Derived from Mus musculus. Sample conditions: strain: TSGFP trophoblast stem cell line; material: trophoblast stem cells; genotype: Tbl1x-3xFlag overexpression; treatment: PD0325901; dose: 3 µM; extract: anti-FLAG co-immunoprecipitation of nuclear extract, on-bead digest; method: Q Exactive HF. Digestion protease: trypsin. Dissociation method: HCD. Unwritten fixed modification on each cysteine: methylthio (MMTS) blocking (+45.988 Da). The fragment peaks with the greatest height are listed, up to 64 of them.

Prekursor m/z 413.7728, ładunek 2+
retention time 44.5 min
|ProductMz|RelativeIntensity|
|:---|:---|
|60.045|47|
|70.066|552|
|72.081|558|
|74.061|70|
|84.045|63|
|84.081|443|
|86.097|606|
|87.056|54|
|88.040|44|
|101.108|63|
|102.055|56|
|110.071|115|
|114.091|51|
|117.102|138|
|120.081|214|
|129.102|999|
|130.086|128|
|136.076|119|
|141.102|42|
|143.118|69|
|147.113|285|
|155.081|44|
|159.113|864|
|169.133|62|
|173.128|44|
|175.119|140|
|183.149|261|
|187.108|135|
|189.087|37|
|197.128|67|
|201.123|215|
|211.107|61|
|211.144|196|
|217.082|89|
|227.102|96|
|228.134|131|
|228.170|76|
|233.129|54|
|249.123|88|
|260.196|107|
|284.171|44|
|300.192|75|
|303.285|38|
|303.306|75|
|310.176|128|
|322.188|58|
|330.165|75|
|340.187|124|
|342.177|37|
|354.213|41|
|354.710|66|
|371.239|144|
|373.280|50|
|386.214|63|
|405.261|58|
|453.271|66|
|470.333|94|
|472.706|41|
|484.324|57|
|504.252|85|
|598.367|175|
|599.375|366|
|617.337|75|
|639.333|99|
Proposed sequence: KVPEILK [0.75] or IDKPILK [0.05] or something else [0.20]
Precursor neutral mass: 825.531 Da
What each peak is, assuming the first:
147.113 y1
260.196 y2
373.280 y3
599.375 y5
300.192 y5++
228.170 b2
129.102 y1-H2O
130.086 y1-NH3
211.144 b2-NH3
101.108 a1
405.261 p-NH3++
340.187 internal-PEI
453.271 internal-PEIL
70.066 Imm-P
72.081 Imm-V
84.045 Imm-E-H2O
84.081 Imm-K-NH3
86.097 Imm-L/I
102.055 Imm-E